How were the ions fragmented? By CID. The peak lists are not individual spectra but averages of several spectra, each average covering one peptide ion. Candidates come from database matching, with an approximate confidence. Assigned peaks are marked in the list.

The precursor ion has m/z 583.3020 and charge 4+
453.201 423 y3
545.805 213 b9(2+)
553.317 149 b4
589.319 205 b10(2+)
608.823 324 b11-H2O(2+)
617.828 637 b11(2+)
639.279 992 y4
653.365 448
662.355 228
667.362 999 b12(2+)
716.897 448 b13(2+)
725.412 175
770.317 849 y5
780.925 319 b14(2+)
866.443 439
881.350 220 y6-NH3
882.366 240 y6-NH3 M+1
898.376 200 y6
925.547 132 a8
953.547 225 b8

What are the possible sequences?
RPWILSSLHSGVVQMWDYR
Conf.: confident, 99%

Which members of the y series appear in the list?
y3, y4, y5 and y6.

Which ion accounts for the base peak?
m/z 667.362 is assigned as b12(2+), that is, the first 12 residues (RPWILSSLHSGV), charge 2+.